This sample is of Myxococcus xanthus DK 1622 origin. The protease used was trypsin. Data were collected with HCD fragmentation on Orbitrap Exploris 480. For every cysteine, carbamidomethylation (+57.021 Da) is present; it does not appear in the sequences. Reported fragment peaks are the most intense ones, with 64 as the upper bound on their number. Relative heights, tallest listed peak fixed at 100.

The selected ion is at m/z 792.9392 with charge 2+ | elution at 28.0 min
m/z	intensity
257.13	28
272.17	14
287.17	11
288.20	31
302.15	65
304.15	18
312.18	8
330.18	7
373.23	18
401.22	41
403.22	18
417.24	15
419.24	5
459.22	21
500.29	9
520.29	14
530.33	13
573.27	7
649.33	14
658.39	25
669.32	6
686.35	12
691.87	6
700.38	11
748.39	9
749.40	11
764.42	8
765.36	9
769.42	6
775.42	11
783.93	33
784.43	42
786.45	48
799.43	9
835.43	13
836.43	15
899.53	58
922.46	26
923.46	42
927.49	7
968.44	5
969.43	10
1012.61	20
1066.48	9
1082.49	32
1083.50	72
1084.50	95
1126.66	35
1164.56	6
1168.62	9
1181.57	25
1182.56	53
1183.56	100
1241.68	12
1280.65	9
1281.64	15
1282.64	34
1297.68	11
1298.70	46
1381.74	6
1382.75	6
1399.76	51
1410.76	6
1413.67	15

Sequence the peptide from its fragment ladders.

For precursor m/z 792.9392 and charge 2+: neutral mass 1583.864 Da.

Reading from the C-terminal end, the y series starts at water plus a proton (19.018):
y2 288.20: +269.18 = a gap that could be L/I + R
y3 417.24: +129.04 = E
y4 530.33: +113.09 = L/I
y5 658.39: +128.06 = Q
y6 786.45: +128.06 = Q
y7 899.53: +113.08 = L/I
y8 1012.61: +113.08 = L/I
y9 1126.66: +114.05 = N
y10 1241.68: +115.02 = D
y11 1298.70: +57.02 = G
y12 1399.76: +101.06 = T
Going from the last y ion to the whole peptide (MH+): 185.11 = a gap that could be G + K

Reading the b ions from the N-terminus, with a proton (1.007) as the start:
b ion 287.17: +286.16 = residues left unassigned
b ion 459.22: +172.05 = a gap that could be D + G
b ion 573.27: +114.05 = N
b ion 686.35: +113.08 = L/I
b ion 799.43: +113.08 = L/I
b ion 927.49: +128.06 = Q
b ion 1168.62: +241.13 = a gap that could be L/I + Q
b ion 1410.76: +242.14 = a gap that could be E + L/I, or K + N
Remaining mass between the last b ion and MH+ - H2O: 156.10 = R

From b 1410.76, y 288.20 and the neutral mass: 113.08 = L/I

Reading, N- to C-terminus: <185.11>TGDNLLQQLELR (unresolved stretches are given as masses). L = Leu or Ile.

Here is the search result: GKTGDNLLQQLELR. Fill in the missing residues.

The gap of 185.11 is GK, calculated 185.116.
Calculated mass 1583.863 Da; observed 1583.864 Da.

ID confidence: almost certain
Fragment annotation: 899.53 y7; 1399.76 y12; 786.45 y6; 1298.70 y11; 784.43 prec-17(2+); 1126.66 y9; 783.93 prec-18(2+); 288.20 y2; 658.39 y5; 459.22 b5; 1012.61 y8; 417.24 y3; 649.33 b12(2+); 530.33 y4; 686.35 b7; 1241.68 y10; 700.38 y12(2+); 287.17 b3; 1297.68 b12; 799.43 b8; 1168.62 b11; 1280.65 b12-17; 764.42 y13(2+); 927.49 b9; 573.27 b6; 1410.76 b13; 691.87 y12-17(2+); 669.32 b7-17; 769.42 y6-17; 1382.75 y12-17; 1381.74 y12-18